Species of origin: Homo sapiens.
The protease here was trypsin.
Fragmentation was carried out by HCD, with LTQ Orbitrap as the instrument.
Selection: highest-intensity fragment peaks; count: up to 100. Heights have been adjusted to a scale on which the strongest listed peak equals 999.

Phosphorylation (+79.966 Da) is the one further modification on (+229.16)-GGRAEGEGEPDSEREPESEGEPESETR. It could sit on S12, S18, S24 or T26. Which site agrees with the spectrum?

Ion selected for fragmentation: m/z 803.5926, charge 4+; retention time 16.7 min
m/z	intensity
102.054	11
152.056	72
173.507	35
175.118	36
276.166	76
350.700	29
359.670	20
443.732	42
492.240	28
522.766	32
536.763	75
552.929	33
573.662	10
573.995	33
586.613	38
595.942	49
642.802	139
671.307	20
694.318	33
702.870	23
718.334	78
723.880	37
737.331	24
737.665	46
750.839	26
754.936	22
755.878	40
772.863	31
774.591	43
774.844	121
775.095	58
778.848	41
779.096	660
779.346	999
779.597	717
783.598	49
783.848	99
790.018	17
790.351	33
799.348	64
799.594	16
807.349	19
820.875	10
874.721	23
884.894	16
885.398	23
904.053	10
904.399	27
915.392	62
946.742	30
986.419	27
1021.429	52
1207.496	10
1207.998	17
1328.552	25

The modification is placed on S18, which gives (+229.16)-GGRAEGEGEPDSEREPES(+79.97)EGEPESETR. Putting the modification on S18 matches b14^3+ at 552.929, b15^3+ at 595.942 and b13^2+ at 750.839; putting it on S12 does not. Ion evidence (y4 at 492.240, y6 at 718.334 and y8 at 904.399) fits S18, not S24. The evidence from y2 at 276.166, y4 at 492.240 and y6 at 718.334 fits S18 and not T26.

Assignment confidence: highly likely
What each peak is:
  102.054 Imm-E
  175.118 y1
  276.166 y2
  350.700 b5^2+
  359.670 y6^2+
  443.732 b7^2+
  492.240 y4
  536.763 b9^2+
  552.929 b14^3+
  595.942 b15^3+
  642.802 b11^2+
  671.307 b17^3+
  718.334 y6
  750.839 b13^2+
  779.096 precursor-H3PO4^4+
  779.346 precursor-H3PO4^4+ iso1
  779.597 precursor-H3PO4^4+ iso2
  807.349 y14-H3PO4^2+
  884.894 b15-NH3^2+
  885.398 b15-NH3^2+ iso1
  904.399 y8
  915.392 y16-H3PO4^2+
  1021.429 y18-H3PO4^2+
  1207.496 y22-H3PO4^2+
  1207.998 y22-H3PO4^2+ iso1
  1328.552 y12-H3PO4